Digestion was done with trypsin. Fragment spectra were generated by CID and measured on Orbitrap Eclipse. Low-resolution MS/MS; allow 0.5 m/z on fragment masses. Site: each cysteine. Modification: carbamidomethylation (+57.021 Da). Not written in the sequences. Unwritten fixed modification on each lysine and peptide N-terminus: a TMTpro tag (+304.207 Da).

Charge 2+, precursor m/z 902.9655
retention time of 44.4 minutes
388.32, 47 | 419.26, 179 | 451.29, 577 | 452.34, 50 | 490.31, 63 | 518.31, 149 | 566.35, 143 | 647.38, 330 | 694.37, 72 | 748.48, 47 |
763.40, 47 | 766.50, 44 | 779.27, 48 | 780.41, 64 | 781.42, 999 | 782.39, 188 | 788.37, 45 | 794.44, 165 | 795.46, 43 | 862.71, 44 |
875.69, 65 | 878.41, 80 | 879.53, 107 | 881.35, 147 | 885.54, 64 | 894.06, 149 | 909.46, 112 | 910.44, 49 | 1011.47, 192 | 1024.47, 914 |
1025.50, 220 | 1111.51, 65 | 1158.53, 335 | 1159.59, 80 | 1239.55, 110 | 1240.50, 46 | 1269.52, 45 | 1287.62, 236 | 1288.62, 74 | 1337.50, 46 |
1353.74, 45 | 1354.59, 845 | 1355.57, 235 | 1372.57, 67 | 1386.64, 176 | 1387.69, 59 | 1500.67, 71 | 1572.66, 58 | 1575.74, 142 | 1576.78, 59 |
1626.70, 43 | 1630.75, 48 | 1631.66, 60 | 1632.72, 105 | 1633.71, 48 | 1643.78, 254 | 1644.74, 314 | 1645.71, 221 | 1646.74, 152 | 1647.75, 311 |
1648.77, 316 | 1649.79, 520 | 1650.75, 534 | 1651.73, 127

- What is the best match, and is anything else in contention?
  NVEFDDSQDK
Estimated probability: 0.99
Runners-up: none in contention

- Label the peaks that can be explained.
  419.26 is b1 | 451.29 is y1 | 452.34 is y1 isotope | 490.31 is a2 | 518.31 is b2 | 566.35 is y2 | 647.38 is b3 | 694.37 is y3 | 763.40 is y4-H2O | 766.50 is a4 | 781.42 is y4 | 782.39 is y4 isotope | 794.44 is b4 | 795.46 is b4 isotope | 878.41 is y5-H2O | 894.06 is precursor-H2O++ | 909.46 is b5 | 910.44 is b5 isotope | 1011.47 is y6 | 1024.47 is b6 | 1025.50 is b6 isotope | 1111.51 is b7 | 1158.53 is y7 | 1159.59 is y7 isotope | 1239.55 is b8 | 1240.50 is b8 isotope | 1269.52 is y8-H2O | 1287.62 is y8 | 1288.62 is y8 isotope | 1337.50 is b9-NH3 | 1354.59 is b9 | 1355.57 is b9 isotope | 1386.64 is y9 | 1387.69 is y9 isotope